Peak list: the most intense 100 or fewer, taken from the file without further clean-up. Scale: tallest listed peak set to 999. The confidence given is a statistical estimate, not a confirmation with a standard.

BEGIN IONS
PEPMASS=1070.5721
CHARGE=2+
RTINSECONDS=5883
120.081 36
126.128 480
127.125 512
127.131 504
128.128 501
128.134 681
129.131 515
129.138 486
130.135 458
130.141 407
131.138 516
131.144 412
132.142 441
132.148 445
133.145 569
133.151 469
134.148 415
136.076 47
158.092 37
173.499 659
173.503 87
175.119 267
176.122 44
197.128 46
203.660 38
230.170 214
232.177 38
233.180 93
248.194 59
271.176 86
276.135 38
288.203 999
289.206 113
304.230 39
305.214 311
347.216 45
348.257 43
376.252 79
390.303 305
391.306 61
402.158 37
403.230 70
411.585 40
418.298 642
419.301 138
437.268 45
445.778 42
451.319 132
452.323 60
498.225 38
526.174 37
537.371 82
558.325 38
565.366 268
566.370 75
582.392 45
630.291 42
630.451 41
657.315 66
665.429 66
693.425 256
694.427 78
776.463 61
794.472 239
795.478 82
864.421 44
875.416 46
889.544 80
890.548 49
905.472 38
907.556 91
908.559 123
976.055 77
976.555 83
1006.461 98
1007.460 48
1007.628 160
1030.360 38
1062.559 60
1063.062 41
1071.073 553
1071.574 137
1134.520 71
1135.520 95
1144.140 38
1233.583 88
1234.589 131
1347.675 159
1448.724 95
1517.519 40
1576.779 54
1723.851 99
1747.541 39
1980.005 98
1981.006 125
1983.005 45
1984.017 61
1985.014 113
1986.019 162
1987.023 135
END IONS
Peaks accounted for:
120.081 → F immonium
126.128 → tag reporter
127.125 → tag reporter
127.131 → tag reporter
128.128 → tag reporter
128.134 → tag reporter
129.131 → tag reporter
129.138 → tag reporter
130.135 → tag reporter
130.141 → tag reporter
131.138 → tag reporter
131.144 → tag reporter
132.142 → tag reporter
132.148 → tag reporter
133.145 → tag reporter
133.151 → tag reporter
134.148 → tag reporter
158.092 → y1-NH3
175.119 → y1
176.122 → y1 isotope
271.176 → y2-NH3
276.135 → int(FQ)
288.203 → y2
289.206 → y2 isotope
305.214 → tag ion
390.303 → a1
391.306 → a1 isotope
403.230 → y3
418.298 → b1
419.301 → b1 isotope
537.371 → a2
565.366 → b2
566.370 → b2 isotope
665.429 → a3
693.425 → b3
694.427 → b3 isotope
776.463 → b4-H2O
794.472 → b4
795.478 → b4 isotope
875.416 → y7
889.544 → b5-H2O
890.548 → b5-H2O isotope
907.556 → b5
1006.461 → y8
1007.460 → y8 isotope
1134.520 → y9
1135.520 → y9 isotope
1233.583 → y10
1234.589 → y10 isotope
Proposed peptide: [TMTpro]-LFQTIVQMTQNEDLR - 99%
PTMs: a TMTpro tag on the N-terminus
Precursor error: -1.0 ppm
Cleavages seen: 11 of 14
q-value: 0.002

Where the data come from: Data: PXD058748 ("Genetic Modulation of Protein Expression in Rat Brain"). The sample under study is from Rattus norvegicus. Recorded for this sample: material: whole brain. Protease used: trypsin. Spectra from Orbitrap Fusion, fragmentation method HCD.